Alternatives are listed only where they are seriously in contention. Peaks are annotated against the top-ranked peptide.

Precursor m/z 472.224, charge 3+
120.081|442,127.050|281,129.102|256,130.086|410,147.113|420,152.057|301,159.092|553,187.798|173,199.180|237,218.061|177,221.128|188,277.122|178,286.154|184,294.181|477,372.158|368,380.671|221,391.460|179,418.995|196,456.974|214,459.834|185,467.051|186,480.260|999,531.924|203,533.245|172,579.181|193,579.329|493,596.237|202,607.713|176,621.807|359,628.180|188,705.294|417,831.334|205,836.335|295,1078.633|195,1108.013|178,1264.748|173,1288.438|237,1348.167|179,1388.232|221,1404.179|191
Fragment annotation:
ion	m/z
y1 +K	147.11
y2 +F	294.18
y3 +W	480.26
y4 +V	579.33
y9++	621.81
b6	705.29
b7 +M	836.34
y1-H2O	129.10
y1-NH3	130.09
internal VW	286.15
internal DRFN	533.25
immonium F	120.08
immonium W	159.09
Proposed peptide: GDDRFNMVWFK 99%
Mods: none
Calculated mass: 1413.6500 Da
Bond coverage: 6 of 10
Precursor neutral mass: 1413.650 Da
Order not shown by the fragments: G1-D2, D3-N6

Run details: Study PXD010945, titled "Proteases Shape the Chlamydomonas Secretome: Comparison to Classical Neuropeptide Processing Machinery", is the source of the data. The sample material stems from Chlamydomonas reinhardtii. Recorded for this sample: material: soluble secretome of mating gametes; extract: SDS-PAGE gel slice, tryptic digest. Digest: trypsin. Tandem mass spectra were obtained on Orbitrap Fusion.